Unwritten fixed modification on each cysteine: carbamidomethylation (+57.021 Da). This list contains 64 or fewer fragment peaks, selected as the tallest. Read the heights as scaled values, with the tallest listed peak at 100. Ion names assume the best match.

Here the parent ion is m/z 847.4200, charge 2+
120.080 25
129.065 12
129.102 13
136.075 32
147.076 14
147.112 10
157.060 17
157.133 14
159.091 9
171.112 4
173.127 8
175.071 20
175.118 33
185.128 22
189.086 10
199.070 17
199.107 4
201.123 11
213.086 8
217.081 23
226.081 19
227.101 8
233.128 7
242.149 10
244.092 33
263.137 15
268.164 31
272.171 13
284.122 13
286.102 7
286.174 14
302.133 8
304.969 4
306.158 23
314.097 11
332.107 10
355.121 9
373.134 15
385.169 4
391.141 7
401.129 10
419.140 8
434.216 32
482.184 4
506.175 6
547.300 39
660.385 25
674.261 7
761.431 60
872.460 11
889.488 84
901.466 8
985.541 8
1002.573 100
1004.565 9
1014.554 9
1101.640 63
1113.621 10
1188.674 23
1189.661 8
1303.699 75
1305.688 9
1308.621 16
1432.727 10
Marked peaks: y(1) +R = 175.118 | y(2) +M = 306.158 | y(3) +Q = 434.216 | y(4) +L = 547.300 | y(5) +L = 660.385 | y(6) +T = 761.431 | y(7) +Q = 889.488 | y(8) +L = 1002.573 | y(9) +V = 1101.640 | y(10) +S = 1188.674 | y(11) +N(deam) = 1303.699 | b(2) +SS = 175.071 | b(4) +SE = 391.141 | b(5) +N(deam) = 506.175 | y(7)-NH3 = 872.460 | y(8)-NH3 = 985.541 | b(2)-H2O = 157.060 | b(3)-H2O = 244.092 | b(4)-H2O = 373.134 | b(7)-H2O = 674.261 | a(2) = 147.076 | internal SE-CO = 189.086 | internal SE-H2O = 199.070 | internal SE = 217.081 | internal LQ = 242.149 | internal N(deam)SV-H2O = 284.122 | internal N(deam)SV = 302.133 | internal SEN(deam)-H2O = 314.097 | internal SEN(deam) = 332.107 | internal SSEN(deam) = 419.140
Top hit: SSSEN(deam)SVLQTLLQMR
Assignment confidence: 99%
Lower-ranked matches: none in contention
Mods: deamidation on N5
Precursor error: -5.8 ppm
Explained intensity: 67%
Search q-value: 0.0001
Protein's organism: Mus musculus
Observed mass: 1692.825 Da

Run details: Taxon: Mus musculus. Digestion protease: trypsin. How were the spectra acquired? On Q Exactive HF, using HCD.